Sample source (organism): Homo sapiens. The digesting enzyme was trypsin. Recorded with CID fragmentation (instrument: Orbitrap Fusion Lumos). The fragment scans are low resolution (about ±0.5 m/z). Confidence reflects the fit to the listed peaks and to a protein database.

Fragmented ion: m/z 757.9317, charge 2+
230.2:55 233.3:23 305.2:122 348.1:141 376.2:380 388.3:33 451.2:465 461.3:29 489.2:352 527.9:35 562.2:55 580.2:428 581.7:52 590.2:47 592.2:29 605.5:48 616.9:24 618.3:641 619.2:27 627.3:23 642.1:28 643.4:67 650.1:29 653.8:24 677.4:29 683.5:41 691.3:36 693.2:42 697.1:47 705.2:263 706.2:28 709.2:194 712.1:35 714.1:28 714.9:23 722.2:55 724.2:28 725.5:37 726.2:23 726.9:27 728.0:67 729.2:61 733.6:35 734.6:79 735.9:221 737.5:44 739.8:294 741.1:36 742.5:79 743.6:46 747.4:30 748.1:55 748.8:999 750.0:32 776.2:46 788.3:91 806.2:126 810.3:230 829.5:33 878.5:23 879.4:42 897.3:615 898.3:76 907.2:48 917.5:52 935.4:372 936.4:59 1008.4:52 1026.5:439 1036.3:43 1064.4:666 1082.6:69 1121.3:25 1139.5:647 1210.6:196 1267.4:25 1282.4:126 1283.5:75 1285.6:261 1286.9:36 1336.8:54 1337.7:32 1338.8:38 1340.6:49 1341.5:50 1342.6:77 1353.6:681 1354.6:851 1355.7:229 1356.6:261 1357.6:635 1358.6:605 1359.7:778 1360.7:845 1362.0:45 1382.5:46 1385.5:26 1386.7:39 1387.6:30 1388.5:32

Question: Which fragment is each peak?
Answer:
748.8: parent-H2O^2
1064.4: b7
1139.5: y7
618.3: b3
897.3: y5
451.2: y1
1026.5: y6
580.2: y2
376.2: b1
935.4: b6
489.2: b2
705.2: b4
810.3: y4
709.2: y3
348.1: a1
806.2: b5
788.3: b5-H2O
898.3: y5 isotope
936.4: b6 isotope
1008.4: y6-H2O
590.2: a3
879.4: y5-H2O
691.3: y3-H2O
461.3: a2
706.2: b4 isotope
619.2: b3 isotope

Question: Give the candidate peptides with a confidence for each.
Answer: {"(+304.21)-ALESTEEK(+304.21)": "high"}

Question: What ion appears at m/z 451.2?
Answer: Peak at m/z 451.2, assigned y1: the last residue (K), charge 1+.

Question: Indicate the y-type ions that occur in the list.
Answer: y1, y2, y3, y4, y5, y6 and y7.

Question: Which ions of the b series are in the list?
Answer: b1, b2, b3, b4, b5, b6 and b7.

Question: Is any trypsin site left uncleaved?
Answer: Missed cleavages: none.